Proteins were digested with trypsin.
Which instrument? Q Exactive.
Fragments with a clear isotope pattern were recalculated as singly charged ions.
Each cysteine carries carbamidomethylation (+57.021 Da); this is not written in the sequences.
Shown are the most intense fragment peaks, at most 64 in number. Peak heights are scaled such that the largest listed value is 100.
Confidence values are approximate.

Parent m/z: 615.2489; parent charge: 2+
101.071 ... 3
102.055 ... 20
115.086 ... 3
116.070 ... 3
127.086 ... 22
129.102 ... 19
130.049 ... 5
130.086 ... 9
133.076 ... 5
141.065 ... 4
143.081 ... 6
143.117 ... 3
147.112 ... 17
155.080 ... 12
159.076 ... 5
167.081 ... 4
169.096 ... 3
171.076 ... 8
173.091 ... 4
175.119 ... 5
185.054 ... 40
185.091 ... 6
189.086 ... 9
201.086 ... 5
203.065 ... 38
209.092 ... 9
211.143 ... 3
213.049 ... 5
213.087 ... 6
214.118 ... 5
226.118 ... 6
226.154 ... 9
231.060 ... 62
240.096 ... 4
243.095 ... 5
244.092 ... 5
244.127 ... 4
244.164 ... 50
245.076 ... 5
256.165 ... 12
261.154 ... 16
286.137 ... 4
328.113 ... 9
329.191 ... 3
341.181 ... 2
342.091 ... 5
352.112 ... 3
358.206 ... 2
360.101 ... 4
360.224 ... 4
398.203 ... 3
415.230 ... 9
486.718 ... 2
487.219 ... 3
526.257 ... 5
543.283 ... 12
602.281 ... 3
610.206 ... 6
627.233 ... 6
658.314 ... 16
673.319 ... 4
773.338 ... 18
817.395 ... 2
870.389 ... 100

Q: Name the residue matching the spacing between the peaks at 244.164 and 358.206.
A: The observed gap, 114.042, agrees with the residue mass of asparagine (N), 114.043.

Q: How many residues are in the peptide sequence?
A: Length: 11 residues.

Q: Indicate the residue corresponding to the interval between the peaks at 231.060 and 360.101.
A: The separation is 129.041, consistent with glutamate (E) at residue mass 129.043.

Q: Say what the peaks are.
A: imm(Q) at 101.071 | imm(E) at 102.055 | y1-H2O at 129.102 | y1-NH3 at 130.086 | y1 at 147.112 | int(PD-CO) at 185.091 | a2 at 203.065 | b2-H2O at 213.049 | int(PD) at 213.087 | y2-H2O at 226.154 | b2 at 231.060 | int(DQ) at 244.092 | y2 at 244.164 | int(DE) at 245.076 | int(PDD) at 328.113 | y3-NH3 at 341.181 | b3-H2O at 342.091 | y3 at 358.206 | b3 at 360.101 | y4-NH3 at 398.203 | y4 at 415.230 | y5-NH3 at 526.257 | y5 at 543.283 | int(PDDQGN) at 627.233 | y6 at 658.314 | y7 at 773.338 | y8 at 870.389

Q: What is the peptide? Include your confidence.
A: DDEPDDQGNPK
Reliability: 99%

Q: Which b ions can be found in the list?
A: b2 and b3.

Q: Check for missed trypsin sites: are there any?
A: No site was missed.

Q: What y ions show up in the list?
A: y1, y2, y3, y4, y5, y6, y7 and y8.